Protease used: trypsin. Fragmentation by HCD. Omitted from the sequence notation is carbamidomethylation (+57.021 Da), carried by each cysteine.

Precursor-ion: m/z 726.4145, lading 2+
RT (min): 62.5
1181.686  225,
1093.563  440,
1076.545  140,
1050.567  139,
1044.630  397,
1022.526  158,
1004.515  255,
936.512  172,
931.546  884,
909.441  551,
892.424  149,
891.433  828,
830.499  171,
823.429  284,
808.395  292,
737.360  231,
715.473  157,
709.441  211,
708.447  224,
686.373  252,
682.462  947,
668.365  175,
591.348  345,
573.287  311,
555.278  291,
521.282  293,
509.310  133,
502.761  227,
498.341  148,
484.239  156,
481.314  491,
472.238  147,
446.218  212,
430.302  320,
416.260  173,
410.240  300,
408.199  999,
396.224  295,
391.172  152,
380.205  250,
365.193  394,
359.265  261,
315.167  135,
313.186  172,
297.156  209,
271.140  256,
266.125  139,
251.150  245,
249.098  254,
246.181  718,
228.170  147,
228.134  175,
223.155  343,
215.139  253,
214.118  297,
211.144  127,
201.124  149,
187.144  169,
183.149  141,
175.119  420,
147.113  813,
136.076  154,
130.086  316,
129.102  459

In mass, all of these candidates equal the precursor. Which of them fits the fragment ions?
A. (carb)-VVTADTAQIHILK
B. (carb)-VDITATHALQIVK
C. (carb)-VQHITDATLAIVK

C; (carb)-VQHITDATLAIVK. Count the b and y ions that match: 1 for A, 5 for B and 18 for C.

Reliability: confident
Annotated peaks: 129.102 -> y1-H2O, 130.086 -> y1-NH3, 147.113 -> y1, 187.144 -> int. IT-CO, 215.139 -> int. IT, 223.155 -> int. HI-CO, 228.170 -> y2-H2O, 246.181 -> y2, 251.150 -> int. HI, 266.125 -> int. QH, 271.140 -> b2, 359.265 -> y3, 380.205 -> a3, 391.172 -> b3-NH3, 408.199 -> b3, 430.302 -> y4, 446.218 -> b8-H2O²⁺, 502.761 -> b9-H2O²⁺, 521.282 -> b4, 591.348 -> y11²⁺, 715.473 -> y7, 737.360 -> b6, 808.395 -> b7, 830.499 -> y8, 891.433 -> b8-H2O, 892.424 -> b8-NH3, 909.441 -> b8, 931.546 -> y9, 1004.515 -> b9-H2O, 1022.526 -> b9, 1044.630 -> y10, 1076.545 -> b10-NH3, 1093.563 -> b10, 1181.686 -> y11